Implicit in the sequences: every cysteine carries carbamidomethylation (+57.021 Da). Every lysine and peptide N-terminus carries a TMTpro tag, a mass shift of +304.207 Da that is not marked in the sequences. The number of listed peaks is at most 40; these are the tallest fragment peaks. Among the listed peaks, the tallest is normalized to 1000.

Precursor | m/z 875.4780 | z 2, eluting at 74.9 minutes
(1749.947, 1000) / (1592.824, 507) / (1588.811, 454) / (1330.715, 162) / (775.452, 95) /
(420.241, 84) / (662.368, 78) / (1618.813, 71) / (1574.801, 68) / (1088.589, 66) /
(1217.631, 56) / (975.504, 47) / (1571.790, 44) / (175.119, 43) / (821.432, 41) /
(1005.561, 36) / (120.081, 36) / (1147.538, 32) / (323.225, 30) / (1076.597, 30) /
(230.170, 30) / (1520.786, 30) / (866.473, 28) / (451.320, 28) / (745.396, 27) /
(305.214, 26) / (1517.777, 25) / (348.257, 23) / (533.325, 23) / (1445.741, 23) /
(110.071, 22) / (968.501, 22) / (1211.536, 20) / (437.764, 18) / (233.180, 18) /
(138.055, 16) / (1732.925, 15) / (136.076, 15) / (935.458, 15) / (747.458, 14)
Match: DIELVMAQANVSR, probability 99%
Formula: C68[13C]7H129N19[15N]2O24S
Calculated monoisotopic mass: 1748.9416 Da
Mass error: -0.1 ppm
Backbone bonds with an ion: 7 of 12
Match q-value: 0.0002
Measured neutral mass: 1748.941 Da
Annotation: 175.12 = y1 +R; 745.40 = y7; 975.50 = y9 +VM; 1088.59 = y10 +L; 1217.63 = y11 +E; 1330.72 = y12 +I; 420.24 = b1 +D; 533.33 = b2 +I; 662.37 = b3 +E; 775.45 = b4 +L; 1005.56 = b6 +VM; 1076.60 = b7 +A; 747.46 = a4; 866.47 = parent-H2O^2+; 1749.95 = parent; 305.21 = cleaved tag

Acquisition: Sample from Rattus norvegicus. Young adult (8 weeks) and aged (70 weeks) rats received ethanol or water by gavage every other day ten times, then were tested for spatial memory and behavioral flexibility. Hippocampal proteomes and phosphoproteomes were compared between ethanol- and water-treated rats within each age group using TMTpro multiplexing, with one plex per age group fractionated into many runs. Conditions of this sample: material: hippocampus; time: aged (70 weeks old at start); tmt mix: ethanol gavage and water gavage rats; fraction: 1. Peptides were produced with trypsin as the protease. Data were collected on Q Exactive HF.